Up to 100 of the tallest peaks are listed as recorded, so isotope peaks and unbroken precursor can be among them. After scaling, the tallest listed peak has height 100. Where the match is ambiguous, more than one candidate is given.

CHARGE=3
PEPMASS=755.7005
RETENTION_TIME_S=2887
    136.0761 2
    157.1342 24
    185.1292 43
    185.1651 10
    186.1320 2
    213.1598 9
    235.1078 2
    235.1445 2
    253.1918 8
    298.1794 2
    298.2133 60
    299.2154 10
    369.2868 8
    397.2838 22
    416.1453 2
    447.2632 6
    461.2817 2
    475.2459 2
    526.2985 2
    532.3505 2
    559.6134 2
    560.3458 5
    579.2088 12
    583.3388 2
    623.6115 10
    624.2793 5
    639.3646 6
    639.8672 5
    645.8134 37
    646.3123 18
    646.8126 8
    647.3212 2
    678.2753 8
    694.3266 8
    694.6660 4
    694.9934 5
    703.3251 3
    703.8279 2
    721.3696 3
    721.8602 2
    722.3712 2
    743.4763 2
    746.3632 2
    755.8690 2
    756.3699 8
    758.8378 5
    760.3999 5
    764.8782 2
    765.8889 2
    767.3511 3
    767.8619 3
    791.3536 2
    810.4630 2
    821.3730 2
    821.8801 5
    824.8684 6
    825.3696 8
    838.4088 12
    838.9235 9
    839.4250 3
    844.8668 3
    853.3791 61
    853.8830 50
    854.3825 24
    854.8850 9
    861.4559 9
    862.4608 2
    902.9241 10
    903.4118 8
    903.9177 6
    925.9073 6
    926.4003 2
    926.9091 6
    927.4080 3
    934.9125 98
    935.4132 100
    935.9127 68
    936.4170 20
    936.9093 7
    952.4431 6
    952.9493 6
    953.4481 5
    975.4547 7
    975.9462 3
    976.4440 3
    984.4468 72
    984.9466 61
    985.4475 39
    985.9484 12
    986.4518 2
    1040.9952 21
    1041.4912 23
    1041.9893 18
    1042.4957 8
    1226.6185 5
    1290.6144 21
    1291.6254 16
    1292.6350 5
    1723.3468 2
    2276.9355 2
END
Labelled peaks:
y4 526.2985
y6 760.3999
y7 861.4559
y11 1290.6144
y11++ 645.8134
y12++ 703.3251
y13++ 767.3511
y14++ 824.8684
y15++ 853.3791
y16++ 934.9125
y17++ 984.4468
y18++ 1040.9952
b2 185.1292
b3 298.2133
b4 397.2838
b5 560.3458
y11-CH4SO 1226.6185
y12-H2O++ 694.3266
y13-NH3++ 758.8378
y15-NH3++ 844.8668
y16-H2O++ 925.9073
y17-CH4SO++ 952.4431
a2 157.1342
a4 369.2868
a5 532.3505
internal-IV-CO 185.1651
internal-IV 213.1598
internal-SF 235.1078
internal-GDQD 416.1453
immonium Y 136.0761
b2 13C 186.1320
b3 13C 299.2154
y11++ 13C 646.3123
y11++ 13C2 646.8126
y12++ 13C 703.8279
y14++ 13C 825.3696
y15++ 13C 853.8830
y15++ 13C2 854.3825
y15++ 13C3 854.8850
y7 13C 862.4608
y16++ 13C 935.4132
y16++ 13C2 935.9127
y16++ 13C3 936.4170
y17-CH4SO++ 13C 952.9493
y17-CH4SO++ 13C2 953.4481
y17++ 13C 984.9466
y17++ 13C2 985.4475
y17++ 13C3 985.9484
y18++ 13C 1041.4912
y18++ 13C2 1041.9893
y18++ 13C3 1042.4957
y11 13C 1291.6254
y11 13C2 1292.6350
Sequences that fit:
- ALIVYGDQDPM(+15.99)GQTSFEHLK 0.99
Modified residues: oxidation on M11; Elemental formula: C100H153N25O33S; Theoretical neutral mass: 2264.0783 Da; Intensity explained: 84%; Cleavages seen: 11 of 19; Precursor neutral mass: 2264.080 Da

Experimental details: Sample organism: Homo sapiens. The technique used to fragment the peptides was HCD.